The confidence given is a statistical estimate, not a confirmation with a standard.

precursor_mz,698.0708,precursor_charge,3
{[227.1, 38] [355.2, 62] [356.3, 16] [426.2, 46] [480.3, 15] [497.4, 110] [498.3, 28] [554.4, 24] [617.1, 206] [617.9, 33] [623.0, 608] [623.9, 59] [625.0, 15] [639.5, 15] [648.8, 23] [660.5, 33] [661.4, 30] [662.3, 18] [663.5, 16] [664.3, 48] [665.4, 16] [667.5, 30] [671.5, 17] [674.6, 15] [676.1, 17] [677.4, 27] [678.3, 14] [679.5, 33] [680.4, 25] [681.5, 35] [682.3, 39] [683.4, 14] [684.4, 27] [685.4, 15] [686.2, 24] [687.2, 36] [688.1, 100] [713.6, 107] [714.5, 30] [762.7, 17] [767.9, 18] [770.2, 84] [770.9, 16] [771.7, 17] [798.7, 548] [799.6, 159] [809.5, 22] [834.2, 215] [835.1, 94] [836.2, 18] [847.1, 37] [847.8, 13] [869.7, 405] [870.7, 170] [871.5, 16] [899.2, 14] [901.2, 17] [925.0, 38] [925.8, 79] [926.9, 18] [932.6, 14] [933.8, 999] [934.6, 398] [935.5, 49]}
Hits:
  LIQAAGIEFDLAFTSVLKR (0.90)
Modifications: none | Calculated mass: 2091.1728 Da | Error: +8.5 ppm | Share of listed intensity explained: 60% | Bonds covered: 7 of 18 | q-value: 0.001 | Order not fixed by the main ion series: F9-R19
Fragment matches:
227.1 b(2)
355.2 b(3)
356.3 b(3) iso1
426.2 b(4)
497.4 b(5) or y(4)-18
554.4 b(6)
623.0 y(17)^3+
648.8 y(11)^2+
667.5 b(7)
713.6 y(12)^2+
770.2 y(13)^2+
798.7 y(14)^2+
834.2 y(15)^2+
869.7 y(16)^2+
933.8 y(17)^2+

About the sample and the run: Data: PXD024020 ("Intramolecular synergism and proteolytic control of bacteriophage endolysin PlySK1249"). The study covers Streptococcus agalactiae FSL S3-026 and Streptococcus dysgalactiae subsp. equisimilis SK1249. Protease: trypsin. Fragment m/z values are accurate only to about 0.5.